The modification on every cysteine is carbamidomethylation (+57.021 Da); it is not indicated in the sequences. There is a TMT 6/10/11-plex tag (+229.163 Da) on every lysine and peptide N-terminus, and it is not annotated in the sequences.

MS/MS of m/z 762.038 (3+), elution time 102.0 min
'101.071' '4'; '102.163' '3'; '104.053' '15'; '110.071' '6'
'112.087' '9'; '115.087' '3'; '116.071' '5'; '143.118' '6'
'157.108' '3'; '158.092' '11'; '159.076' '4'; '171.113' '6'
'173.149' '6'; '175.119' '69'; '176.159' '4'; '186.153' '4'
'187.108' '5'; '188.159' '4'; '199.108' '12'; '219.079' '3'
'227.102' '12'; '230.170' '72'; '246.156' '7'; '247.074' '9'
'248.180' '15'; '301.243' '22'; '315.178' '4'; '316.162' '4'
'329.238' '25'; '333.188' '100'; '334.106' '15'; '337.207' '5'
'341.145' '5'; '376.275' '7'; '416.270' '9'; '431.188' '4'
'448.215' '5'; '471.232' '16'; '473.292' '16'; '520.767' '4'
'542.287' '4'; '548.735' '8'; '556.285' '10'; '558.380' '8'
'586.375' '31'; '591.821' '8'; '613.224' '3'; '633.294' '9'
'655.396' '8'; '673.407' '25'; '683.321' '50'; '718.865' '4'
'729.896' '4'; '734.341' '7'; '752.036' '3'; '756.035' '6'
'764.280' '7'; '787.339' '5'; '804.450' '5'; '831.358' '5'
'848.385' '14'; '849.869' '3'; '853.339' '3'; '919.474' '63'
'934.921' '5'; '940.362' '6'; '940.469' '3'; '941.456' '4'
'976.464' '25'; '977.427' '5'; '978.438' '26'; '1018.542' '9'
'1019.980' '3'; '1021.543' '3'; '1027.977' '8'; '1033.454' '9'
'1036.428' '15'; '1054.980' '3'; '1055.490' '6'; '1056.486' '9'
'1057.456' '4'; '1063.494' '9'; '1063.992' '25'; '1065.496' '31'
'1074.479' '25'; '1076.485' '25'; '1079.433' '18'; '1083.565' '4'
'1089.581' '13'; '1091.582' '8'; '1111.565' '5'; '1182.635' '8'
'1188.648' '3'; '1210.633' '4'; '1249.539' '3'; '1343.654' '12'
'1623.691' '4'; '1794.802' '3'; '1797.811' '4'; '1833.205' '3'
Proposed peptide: VSGISMDVAVPENTGQDSAR + a sodium ion in place of a proton (+21.982 Da) (site open)
Probability: 0.90
Measured neutral mass: 2283.092 Da
Ion assignments: y3 = 333.188 | cleaved tag = 230.170 | y1 = 175.119 | b4 = 586.375 | y19 2+ = 978.438 | y10 = 1074.479 | b1 = 329.238 | b5 = 673.407 | a1 = 301.243 | b3 = 473.292 | imm. M = 104.053 | y8 = 848.385 | int PE = 227.102 | y13 = 1343.654 | int PE-CO = 199.108 | y1-NH3 = 158.092 | b2 = 416.270 | imm. R-NH3 = 112.087 | y6 = 633.294 | b5-H2O = 655.396 | a4 = 558.380 | a10 = 1182.635 | y7 = 734.341 | y2 = 246.156 | int GI-CO = 143.118 | prec-H2O 3+ = 756.035 | int GI = 171.113 | y4 = 448.215 | y8-NH3 = 831.358 | b9 = 1111.565 | y18 2+ = 934.921 | y9 = 977.427 | int PEN = 341.145 | b6 = 804.450 | b7 = 941.456 | int TG = 159.076 | y3-H2O = 315.178 | y4-NH3 = 431.188 | a9 = 1083.565 | y3-NH3 = 316.162 | imm. Q = 101.071 | y10-NH3 = 1057.456 | b10 = 1210.633 | y17-NH3 = 1794.802 | int SM = 219.079 | y1-H2O = 157.108 | y16 2+ = 849.869

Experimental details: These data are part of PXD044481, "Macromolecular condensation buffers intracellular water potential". organism=Mus musculus. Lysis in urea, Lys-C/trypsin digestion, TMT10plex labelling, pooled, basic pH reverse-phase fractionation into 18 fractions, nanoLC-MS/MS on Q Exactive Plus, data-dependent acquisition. Sample details: material: primary lung fibroblasts; tmt channels: control, hypoosmotic, hyperosmotic, low temperature, high temperature (duplicates) mixed in one run. Enzymatic digestion was performed using trypsin. Fragmentation was carried out by HCD.